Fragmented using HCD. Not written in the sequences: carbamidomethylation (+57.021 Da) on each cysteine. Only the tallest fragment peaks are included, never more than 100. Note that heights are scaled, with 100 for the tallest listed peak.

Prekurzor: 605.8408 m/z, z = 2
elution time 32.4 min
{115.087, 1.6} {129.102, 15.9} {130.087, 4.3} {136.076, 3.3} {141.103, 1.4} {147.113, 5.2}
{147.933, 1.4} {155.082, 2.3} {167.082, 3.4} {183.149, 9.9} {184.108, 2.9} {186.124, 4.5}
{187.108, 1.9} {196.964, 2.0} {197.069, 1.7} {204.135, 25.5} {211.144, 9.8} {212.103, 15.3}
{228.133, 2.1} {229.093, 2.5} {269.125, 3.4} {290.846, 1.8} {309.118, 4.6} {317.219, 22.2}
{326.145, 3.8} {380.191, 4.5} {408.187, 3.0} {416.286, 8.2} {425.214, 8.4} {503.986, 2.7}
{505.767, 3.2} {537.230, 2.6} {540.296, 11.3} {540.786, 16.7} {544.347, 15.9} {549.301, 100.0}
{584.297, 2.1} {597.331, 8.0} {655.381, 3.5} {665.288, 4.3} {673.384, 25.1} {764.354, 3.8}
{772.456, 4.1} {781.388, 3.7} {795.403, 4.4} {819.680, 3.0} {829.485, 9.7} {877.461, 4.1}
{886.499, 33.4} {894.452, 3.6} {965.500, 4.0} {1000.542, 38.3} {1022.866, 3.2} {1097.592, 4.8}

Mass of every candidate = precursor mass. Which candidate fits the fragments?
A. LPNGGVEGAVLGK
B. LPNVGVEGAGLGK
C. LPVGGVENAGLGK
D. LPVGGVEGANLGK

A fits best.

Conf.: 0.99
Peaks accounted for: 129.102 y1-H2O | 130.087 y1-NH3 | 147.113 y1 | 183.149 a2 | 184.108 internal PN-CO | 186.124 y2-H2O | 187.108 y2-NH3 | 204.135 y2 | 211.144 b2 | 212.103 internal PN | 228.133 internal GAV | 229.093 internal NGG | 269.125 internal PNG | 317.219 y3 | 326.145 internal PNGG | 416.286 y4 | 425.214 internal PNGGV | 540.296 y12-H2O^2 | 540.786 y12-NH3^2 | 544.347 y6 | 549.301 y12^2 | 597.331 prec-NH3^2 | 655.381 y7-H2O | 673.384 y7 | 772.456 y8 | 795.403 b9 | 829.485 y9 | 886.499 y10 | 1000.542 y11 | 1097.592 y12